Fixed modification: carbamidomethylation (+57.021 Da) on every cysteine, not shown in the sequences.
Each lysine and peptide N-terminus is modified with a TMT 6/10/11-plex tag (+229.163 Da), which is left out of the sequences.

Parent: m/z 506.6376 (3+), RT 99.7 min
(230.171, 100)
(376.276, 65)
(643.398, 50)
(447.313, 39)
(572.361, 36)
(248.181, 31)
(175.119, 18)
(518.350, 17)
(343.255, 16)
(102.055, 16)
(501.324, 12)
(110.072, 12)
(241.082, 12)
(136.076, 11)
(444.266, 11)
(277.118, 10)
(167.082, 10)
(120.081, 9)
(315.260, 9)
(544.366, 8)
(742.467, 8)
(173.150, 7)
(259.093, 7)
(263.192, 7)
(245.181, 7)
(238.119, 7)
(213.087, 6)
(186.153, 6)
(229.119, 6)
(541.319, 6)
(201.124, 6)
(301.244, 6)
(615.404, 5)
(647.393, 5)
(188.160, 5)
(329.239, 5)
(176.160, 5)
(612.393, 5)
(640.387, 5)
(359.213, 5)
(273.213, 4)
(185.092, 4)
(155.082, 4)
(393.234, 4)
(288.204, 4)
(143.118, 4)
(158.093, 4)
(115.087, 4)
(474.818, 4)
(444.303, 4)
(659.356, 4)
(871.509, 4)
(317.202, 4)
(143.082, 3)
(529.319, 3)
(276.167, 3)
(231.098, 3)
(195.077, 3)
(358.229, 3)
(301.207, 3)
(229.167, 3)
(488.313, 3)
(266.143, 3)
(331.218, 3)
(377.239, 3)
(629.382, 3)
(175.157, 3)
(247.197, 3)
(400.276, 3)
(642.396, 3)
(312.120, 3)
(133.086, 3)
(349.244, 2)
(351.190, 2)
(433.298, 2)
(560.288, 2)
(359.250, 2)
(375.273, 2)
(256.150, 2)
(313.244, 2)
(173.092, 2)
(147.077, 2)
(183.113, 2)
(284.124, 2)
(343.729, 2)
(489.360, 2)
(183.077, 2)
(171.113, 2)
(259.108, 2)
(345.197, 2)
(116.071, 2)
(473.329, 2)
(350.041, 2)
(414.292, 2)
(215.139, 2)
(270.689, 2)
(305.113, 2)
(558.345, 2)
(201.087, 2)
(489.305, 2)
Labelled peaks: imm E (102.06), whole tag (230.17), a1 (315.26), b1 (343.26), y1-NH3 (359.25), y1 (376.28), b2 (444.30), y2 (447.31), a3 (473.33), b3 (501.32), y3 (518.35), a4 (544.37), b4 (572.36), a5 (615.40), y4-H2O (629.38), b5 (643.40), y4 (647.39), b6 (742.47), b7 (871.51)
Possible identities:
1. LTGAAVEEAAK | 99%
Mods: only the fixed ones
Precursor mass error: +2.8 ppm
Precursor neutral mass: 1516.891 Da
Order not fixed by the main ion series: none

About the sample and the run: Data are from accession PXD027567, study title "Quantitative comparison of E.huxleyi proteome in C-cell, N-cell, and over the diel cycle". In terms of species, the sample is from Emiliania huxleyi. Proteins were digested with trypsin. Which instrument and fragmentation? Q Exactive HF and HCD.